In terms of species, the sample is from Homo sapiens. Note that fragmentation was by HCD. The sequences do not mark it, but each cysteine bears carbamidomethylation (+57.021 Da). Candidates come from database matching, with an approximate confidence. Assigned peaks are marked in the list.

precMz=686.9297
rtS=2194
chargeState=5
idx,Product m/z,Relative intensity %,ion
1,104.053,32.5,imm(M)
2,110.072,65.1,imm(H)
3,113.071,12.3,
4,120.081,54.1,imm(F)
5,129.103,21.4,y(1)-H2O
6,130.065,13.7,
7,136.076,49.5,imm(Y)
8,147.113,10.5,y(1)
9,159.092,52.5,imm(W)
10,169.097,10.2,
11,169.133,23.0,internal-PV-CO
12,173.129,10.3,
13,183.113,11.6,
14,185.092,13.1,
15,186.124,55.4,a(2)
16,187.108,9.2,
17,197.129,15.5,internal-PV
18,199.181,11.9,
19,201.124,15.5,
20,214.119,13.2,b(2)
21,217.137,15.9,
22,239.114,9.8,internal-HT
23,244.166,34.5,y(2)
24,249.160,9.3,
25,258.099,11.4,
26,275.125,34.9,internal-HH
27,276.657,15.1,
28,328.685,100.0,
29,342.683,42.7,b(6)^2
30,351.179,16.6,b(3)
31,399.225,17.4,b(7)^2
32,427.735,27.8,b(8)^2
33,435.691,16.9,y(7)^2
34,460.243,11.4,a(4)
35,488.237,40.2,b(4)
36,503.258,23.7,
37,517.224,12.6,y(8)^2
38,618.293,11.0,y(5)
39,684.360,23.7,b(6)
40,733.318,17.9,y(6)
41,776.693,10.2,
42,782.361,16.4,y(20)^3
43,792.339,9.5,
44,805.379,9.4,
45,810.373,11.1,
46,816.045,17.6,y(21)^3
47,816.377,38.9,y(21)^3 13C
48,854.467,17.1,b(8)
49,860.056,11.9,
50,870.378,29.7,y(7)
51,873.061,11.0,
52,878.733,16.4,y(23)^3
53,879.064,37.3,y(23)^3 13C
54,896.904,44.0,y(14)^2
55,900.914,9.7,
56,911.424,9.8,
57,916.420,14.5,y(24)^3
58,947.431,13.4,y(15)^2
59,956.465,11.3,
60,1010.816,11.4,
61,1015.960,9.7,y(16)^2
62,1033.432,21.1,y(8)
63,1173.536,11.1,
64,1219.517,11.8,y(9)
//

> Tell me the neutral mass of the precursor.
Evaluating 5 × (m/z − 1.00728) gives 3429.612 Da.

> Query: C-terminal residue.
Lysine, symbol K.

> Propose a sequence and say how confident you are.
- NVHHPVLGMTGSGIHTPLESFWYHDMENPK	99%

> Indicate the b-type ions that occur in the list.
b2, b3, b4, b6, b7 and b8.

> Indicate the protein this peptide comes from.
Biotinidase (BTD, P43251), residues 300 to 329.

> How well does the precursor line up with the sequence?
m/z (calc) = 686.9277; error = +2.9 ppm.